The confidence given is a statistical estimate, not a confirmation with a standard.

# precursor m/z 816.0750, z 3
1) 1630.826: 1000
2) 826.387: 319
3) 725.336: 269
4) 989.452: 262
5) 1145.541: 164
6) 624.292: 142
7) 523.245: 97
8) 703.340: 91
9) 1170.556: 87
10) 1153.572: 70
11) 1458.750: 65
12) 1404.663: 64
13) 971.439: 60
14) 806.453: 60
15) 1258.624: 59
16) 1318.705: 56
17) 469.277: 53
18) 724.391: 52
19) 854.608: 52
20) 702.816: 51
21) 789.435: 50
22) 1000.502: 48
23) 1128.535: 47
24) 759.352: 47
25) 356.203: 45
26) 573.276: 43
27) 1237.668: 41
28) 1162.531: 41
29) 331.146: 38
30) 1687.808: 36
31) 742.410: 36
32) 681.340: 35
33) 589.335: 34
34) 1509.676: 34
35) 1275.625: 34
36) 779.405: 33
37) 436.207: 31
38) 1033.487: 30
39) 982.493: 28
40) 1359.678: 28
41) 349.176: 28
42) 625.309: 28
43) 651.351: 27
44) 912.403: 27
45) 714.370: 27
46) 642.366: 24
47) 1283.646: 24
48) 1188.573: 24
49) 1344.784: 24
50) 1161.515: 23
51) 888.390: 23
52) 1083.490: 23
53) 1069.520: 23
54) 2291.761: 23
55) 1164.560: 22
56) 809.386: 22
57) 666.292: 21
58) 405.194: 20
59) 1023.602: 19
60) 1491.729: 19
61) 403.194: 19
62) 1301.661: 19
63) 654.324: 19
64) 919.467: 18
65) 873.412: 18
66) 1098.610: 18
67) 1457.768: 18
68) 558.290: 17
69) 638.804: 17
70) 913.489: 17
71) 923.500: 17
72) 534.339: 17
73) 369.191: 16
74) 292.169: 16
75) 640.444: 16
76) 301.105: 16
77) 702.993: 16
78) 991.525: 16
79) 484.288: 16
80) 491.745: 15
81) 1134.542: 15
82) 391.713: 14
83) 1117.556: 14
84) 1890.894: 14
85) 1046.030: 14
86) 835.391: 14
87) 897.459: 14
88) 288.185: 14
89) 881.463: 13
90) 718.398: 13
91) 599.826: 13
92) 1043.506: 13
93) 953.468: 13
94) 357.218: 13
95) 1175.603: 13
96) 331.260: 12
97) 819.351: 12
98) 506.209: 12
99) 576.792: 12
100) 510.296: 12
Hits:
* AIGGGLSSVGGGSSTIK[Formyl]YTTTSSSSR (very likely, 90%)
Theoretical neutral mass: 2445.1983 Da
Precursor neutral mass: 2445.203 Da
Stretches of unproven order: A1-G5, S8-V9, S23-R26
Ion assignments:
y4 436.207
b6 469.277
y5 523.245
y10 2+ 573.276
y6 624.292
b9-H2O 724.391
y7 725.336
b9 742.410
y8 826.387
b12 913.489
b21-H2O 2+ 953.468
y9-H2O 971.439
b13-H2O 982.493
y9 989.452
b13 1000.502
y21 2+ 1046.030
b14-H2O 1069.520
y10-NH3 1128.535
y10 1145.541
b15-H2O 1170.556
b15 1188.573
y11 1258.624
b16-H2O 1283.646
b16 1301.661
y12 1359.678
b17 1457.768
y17-NH3 1687.808
y19 1890.894

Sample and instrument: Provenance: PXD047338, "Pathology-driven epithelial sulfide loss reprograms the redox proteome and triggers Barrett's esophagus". The biological material was derived from Homo sapiens. Sample details: material: esophageal biopsy. Proteolysis: trypsin. These spectra were measured on timsTOF Pro 2.